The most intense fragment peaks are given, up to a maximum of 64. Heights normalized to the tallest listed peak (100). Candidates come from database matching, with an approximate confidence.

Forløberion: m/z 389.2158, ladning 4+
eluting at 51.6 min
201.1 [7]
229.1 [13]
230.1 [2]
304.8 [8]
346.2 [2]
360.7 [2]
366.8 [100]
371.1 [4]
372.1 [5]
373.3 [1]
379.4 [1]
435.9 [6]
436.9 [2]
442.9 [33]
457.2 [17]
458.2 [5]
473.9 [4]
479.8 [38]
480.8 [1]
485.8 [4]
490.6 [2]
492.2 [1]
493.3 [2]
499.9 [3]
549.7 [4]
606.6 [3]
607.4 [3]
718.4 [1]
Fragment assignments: {"304.8": "y5(2+)", "435.9": "y7(2+)", "499.9": "y8(2+)", "366.8": "y9(3+)", "442.9": "y11(3+)", "485.8": "y12(3+)", "229.1": "b2", "457.2": "b4", "473.9": "b8(2+)", "479.8": "y12-18(3+)", "458.2": "b4 M+1"}
First choice: VELDVKFDFDKAK
Probability: 99%
Elemental formula: C72H112N16O22 | Theoretical neutral mass: 1552.8137 Da | Bond coverage: 6 of 12 | Observed mass: 1552.834 Da

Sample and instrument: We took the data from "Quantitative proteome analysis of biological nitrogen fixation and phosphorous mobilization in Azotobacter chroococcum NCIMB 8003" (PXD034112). Sample conditions: organism: Azotobacter chroococcum; strain: NCIMB 8003; material: cells. The protein sample was treated with trypsin for digestion. Precursors were fragmented using CID; instrument: Orbitrap Fusion. MS2 resolution: low (0.5 m/z tolerance).